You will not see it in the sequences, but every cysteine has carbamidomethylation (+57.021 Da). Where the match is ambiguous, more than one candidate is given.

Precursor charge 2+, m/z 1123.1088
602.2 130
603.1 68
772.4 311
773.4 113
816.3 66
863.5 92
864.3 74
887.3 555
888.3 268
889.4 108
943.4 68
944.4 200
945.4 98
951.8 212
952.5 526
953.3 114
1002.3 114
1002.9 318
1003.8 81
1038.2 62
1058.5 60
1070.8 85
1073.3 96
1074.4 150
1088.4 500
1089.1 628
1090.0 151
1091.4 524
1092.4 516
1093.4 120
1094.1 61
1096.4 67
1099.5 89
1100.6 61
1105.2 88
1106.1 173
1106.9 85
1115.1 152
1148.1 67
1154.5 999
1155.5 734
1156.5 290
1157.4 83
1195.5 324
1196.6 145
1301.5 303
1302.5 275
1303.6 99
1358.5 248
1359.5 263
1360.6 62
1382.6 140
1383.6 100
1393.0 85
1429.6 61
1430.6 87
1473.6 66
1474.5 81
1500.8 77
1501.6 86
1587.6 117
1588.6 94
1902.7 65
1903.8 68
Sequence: AAVTPAFSAQFPGLN[+0.9840]GLGVSLAR
Reliability: probable
Other candidates: none
PTMs: deamidation on N15; Calculated monoisotopic mass: 2244.1903 Da; Precursor mass error: +5.7 ppm; Explained intensity: 56%; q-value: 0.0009; Stretches of unproven order: A1-V3, P5-F7, P12-L14, G16-L17, G18-R23
Assignments:
602.2 130 y6
603.1 68 y6 isotope
772.4 311 y8
773.4 113 y8 isotope
816.3 66 b9
863.5 92 unknown
864.3 74 unknown
887.3 555 y9
888.3 268 y9 isotope
889.4 108 unknown
943.4 68 unknown
944.4 200 b10
945.4 98 b10 isotope
951.8 212 unknown
952.5 526 y19²⁺
953.3 114 unknown
1002.3 114 unknown
1002.9 318 y20²⁺
1003.8 81 unknown
1038.2 62 unknown
1058.5 60 unknown
1070.8 85 unknown
1073.3 96 unknown
1074.4 150 b11-NH3
1088.4 500 unknown
1089.1 628 unknown
1090.0 151 unknown
1091.4 524 b11
1092.4 516 unknown
1093.4 120 unknown
1094.1 61 unknown
1096.4 67 unknown
1099.5 89 unknown
1100.6 61 unknown
1105.2 88 unknown
1106.1 173 unknown
1106.9 85 unknown
1115.1 152 unknown
1148.1 67 unknown
1154.5 999 y12
1155.5 734 y12 isotope
1156.5 290 unknown
1157.4 83 unknown
1195.5 324 unknown
1196.6 145 unknown
1301.5 303 y13
1302.5 275 y13 isotope
1303.6 99 unknown
1358.5 248 b14
1359.5 263 b14 isotope
1360.6 62 unknown
1382.6 140 unknown
1383.6 100 unknown
1393.0 85 unknown
1429.6 61 y14
1430.6 87 unknown
1473.6 66 b15
1474.5 81 unknown
1500.8 77 y15
1501.6 86 y15 isotope
1587.6 117 y16
1588.6 94 y16 isotope
1902.7 65 y19
1903.8 68 y19 isotope

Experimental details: Proteolysis: trypsin. Precursors were fragmented using CID. Low-resolution MS/MS; allow 0.5 m/z on fragment masses.